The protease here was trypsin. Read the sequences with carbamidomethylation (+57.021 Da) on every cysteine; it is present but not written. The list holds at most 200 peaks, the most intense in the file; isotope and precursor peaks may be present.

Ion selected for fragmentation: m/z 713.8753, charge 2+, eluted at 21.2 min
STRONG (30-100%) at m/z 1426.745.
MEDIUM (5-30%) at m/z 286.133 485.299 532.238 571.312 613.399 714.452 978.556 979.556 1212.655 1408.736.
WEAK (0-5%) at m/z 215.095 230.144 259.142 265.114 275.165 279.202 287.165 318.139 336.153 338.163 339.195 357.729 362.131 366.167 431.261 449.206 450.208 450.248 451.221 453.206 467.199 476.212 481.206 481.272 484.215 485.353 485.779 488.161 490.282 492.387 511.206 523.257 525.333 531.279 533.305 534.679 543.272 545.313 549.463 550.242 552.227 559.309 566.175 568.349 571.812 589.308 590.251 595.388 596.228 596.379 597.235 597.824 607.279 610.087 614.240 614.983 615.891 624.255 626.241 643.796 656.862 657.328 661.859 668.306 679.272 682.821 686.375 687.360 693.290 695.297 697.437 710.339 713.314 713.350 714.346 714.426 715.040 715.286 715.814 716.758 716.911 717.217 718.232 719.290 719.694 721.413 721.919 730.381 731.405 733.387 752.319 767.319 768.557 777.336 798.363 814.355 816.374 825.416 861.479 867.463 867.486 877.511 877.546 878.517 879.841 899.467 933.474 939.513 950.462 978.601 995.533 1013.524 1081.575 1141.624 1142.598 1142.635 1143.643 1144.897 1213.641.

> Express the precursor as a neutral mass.
M = (m/z − 1.00728) × 2 = 1425.736 Da.

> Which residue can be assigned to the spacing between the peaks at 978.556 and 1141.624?
The spacing comes out at 163.068. That corresponds to tyrosine (Y), residue mass 163.063.

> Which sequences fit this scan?
DVAYTYTKPLQK [firm, 99%]

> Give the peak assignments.
precursor	1426.745
y4	485.299
y10	1212.655
y8	978.556
y5	613.399
b3	286.133
y8 13C	979.556
y9 2+	571.312
b5-H2O	532.238
y7	877.511
y7 13C	878.517
internal AYT	336.153
y8-NH3 2+	481.272
b5	550.242
b6-H2O	695.297
y5-NH3	596.379
y9 2+ 13C	571.812
y10-H2O 2+	597.824
y6 2+	357.729
b4	449.206
y2	275.165
internal TYT	366.167
y9	1141.624
b7	814.355

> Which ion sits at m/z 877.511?
m/z 877.511, ion y7, the last 7 residues (YTKPLQK), charge 1+.